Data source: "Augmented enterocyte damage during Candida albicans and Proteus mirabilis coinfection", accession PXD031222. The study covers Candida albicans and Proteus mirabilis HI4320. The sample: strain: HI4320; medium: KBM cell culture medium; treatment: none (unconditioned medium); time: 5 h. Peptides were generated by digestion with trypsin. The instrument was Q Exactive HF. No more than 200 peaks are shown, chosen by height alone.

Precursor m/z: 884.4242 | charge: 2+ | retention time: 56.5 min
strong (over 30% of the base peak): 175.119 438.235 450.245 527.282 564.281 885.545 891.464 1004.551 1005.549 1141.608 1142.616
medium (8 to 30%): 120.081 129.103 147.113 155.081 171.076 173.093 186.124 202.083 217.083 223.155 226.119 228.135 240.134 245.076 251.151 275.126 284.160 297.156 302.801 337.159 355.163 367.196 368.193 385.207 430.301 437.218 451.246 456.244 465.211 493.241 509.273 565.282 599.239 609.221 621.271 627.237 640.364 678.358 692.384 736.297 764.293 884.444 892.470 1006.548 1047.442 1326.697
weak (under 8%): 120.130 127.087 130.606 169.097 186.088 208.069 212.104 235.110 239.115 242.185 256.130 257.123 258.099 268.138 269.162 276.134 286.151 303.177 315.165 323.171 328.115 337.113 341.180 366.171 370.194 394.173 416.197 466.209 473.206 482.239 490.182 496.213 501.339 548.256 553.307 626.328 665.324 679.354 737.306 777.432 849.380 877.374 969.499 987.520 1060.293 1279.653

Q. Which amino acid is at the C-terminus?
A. R (arginine).

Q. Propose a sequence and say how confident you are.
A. DESGTHHLNVLDFQR
How sure: 0.99
Next best: nothing close

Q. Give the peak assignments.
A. y1 at 175.119, y2 at 303.177, y3 at 450.245, y5 at 678.358, y6 at 777.432, y7 at 891.464, y8 at 1004.551, y9 at 1141.608, b2 at 245.076, b5 at 490.182, b6 at 627.237, b7 at 764.293, b8 at 877.374, b9^2 at 496.213, y2-NH3 at 286.151, y8-NH3 at 987.520, b6-H2O at 609.221, a2 at 217.083, a6 at 599.239, a7 at 736.297, a8 at 849.380, imm F at 120.081, y3 13C at 451.246, a7 13C at 737.306, y7 13C at 892.470, y8 13C at 1005.549, y8 13C2 at 1006.548, y9 13C at 1142.616

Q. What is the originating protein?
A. 1,4-dihydroxy-2-naphthoyl-CoA synthase (menB, B4EZ40, Proteus mirabilis), residues 99 to 113.

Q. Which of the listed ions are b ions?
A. b2, b5, b6, b7, b8 and b9.